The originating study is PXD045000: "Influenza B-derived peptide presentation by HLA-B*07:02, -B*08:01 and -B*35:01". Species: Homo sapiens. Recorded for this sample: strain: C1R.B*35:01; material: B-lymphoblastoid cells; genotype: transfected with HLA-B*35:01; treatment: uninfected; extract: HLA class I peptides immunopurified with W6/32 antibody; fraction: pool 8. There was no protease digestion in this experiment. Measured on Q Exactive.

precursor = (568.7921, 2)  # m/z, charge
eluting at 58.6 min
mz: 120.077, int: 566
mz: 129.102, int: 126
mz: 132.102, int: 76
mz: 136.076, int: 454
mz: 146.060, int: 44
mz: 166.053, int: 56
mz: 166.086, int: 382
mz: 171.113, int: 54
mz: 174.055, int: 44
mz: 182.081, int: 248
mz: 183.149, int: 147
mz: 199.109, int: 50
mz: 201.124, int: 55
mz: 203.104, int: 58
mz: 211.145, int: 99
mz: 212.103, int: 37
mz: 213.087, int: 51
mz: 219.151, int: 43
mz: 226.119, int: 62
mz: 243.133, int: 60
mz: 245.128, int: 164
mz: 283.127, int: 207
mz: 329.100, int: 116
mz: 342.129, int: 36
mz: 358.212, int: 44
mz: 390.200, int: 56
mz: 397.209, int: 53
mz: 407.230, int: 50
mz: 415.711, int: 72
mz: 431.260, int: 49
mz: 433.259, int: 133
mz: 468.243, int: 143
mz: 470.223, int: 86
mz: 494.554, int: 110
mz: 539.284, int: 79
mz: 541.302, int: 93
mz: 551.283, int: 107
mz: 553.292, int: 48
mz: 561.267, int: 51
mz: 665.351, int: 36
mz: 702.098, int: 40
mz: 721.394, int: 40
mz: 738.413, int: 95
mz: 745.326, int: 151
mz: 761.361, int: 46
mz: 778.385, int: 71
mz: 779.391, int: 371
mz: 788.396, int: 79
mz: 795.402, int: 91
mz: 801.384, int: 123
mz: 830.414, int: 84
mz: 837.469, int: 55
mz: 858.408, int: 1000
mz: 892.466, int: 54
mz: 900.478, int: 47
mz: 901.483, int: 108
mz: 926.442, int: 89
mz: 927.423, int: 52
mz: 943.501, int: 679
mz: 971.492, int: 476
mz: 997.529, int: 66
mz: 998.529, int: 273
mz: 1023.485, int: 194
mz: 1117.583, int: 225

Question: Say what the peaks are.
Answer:
| m/z | ion |
|---|---|
| 166.086 | y1 +F |
| 926.442 | y8 |
| 1023.485 | y9 +P |
| 211.145 | b2 +LP |
| 358.212 | b3 +F |
| 801.384 | b7 |
| 858.408 | b8 +G |
| 971.492 | b9 +I |
| 761.361 | y7-H2O |
| 183.149 | a2 |
| 830.414 | a8 |
| 943.501 | a9 |

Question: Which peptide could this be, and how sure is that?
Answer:
  LPFRGDDGIF (very high, 99%)